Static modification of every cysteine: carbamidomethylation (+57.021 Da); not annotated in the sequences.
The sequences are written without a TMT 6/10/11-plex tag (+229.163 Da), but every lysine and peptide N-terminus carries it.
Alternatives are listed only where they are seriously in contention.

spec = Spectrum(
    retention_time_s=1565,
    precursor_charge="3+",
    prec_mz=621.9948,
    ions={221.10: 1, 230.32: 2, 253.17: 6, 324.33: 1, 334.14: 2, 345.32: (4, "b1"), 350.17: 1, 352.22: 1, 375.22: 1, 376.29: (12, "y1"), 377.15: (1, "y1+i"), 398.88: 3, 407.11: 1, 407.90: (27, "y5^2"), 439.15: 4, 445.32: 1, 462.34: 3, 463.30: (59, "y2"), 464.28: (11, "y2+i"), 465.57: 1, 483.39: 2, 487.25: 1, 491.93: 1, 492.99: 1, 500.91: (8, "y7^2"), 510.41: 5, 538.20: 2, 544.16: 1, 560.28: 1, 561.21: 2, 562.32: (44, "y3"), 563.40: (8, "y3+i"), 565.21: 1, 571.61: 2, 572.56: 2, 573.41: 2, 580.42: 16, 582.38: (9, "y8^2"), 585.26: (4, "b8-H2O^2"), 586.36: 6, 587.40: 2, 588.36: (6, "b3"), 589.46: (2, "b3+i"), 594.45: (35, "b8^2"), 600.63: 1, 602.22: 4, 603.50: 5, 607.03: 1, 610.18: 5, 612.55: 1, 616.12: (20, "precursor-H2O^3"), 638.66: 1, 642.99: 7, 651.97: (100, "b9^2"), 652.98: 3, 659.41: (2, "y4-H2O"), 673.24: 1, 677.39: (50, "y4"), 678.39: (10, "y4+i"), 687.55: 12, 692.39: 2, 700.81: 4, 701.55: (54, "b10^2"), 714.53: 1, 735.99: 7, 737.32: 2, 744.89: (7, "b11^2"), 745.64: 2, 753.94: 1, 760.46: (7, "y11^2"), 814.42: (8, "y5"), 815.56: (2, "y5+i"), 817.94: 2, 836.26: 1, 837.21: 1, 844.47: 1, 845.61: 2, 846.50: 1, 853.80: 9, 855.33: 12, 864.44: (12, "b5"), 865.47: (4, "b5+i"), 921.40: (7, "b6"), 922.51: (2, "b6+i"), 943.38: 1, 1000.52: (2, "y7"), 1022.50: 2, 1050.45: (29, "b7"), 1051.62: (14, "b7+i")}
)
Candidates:
* DGWLYGEHDVSK (very high)
Modifications: only the fixed ones
Theoretical neutral mass: 1862.9569 Da
Error: +3.1 ppm
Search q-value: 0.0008
Protein match: BAR/IMD domain-containing adapter protein 2-like 1 (BAIAP2L1, Q9UHR4)
Residues: 376-387

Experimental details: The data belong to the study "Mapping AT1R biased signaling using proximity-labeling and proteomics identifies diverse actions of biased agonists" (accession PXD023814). Organism(s): Homo sapiens. Sample conditions: material: cells (streptavidin-enriched proximity-labeled proteins); genotype: doxycycline-inducible AT1R-APEX overexpression; extract: biotin-streptavidin enrichment; method: TMT multiplexed labeling, Orbitrap. Digestion enzyme: trypsin. The peptide ions were fragmented by CID. Expect fragment mass errors of up to 0.5 m/z.